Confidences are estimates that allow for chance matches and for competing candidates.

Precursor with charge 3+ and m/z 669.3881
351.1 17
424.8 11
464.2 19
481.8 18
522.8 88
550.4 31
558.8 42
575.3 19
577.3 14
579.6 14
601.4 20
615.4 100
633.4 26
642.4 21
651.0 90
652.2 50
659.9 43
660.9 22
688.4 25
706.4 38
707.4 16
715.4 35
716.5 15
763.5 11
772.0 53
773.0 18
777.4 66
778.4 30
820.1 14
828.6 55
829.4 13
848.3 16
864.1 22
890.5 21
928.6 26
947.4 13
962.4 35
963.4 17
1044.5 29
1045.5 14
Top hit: R(+6)WLLLC(cam)NPGLAELIAEK(+4)
Posterior probability: 99%
Elemental formula: C85[13C]6H146[2H]4N24O24S
Error: -0.2 ppm
Explained intensity: 79%
Bonds covered: 13 of 16
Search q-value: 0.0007
Taxon: Homo sapiens
Observed mass: 2005.142 Da
Residues the ladder does not order: R1-L4
Annotation: y3 at 351.1 | b6++ at 424.8 | y4 at 464.2 | b7++ at 481.8 | y10++ at 522.8 | b9++ at 558.8 | b4 at 575.3 | y5 at 577.3 | b10++ at 615.4 | b11++ at 651.0 | y12++ at 659.9 | b5 at 688.4 | y6 at 706.4 | y6 M+1 at 707.4 | b12++ at 715.4 | b13++ at 772.0 | y7 at 777.4 | y7 M+1 at 778.4 | b14++ at 828.6 | b6 at 848.3 | b15++ at 864.1 | y8 at 890.5 | b16++ at 928.6 | y9 at 947.4 | b7 at 962.4 | b7 M+1 at 963.4 | y10 at 1044.5 | y10 M+1 at 1045.5

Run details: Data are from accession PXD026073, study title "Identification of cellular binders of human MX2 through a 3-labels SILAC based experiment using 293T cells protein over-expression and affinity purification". The sample was taken from Homo sapiens. Cleavage enzyme: trypsin. The data come from LTQ Orbitrap Velos. The fragment scans are low resolution (about ±0.5 m/z).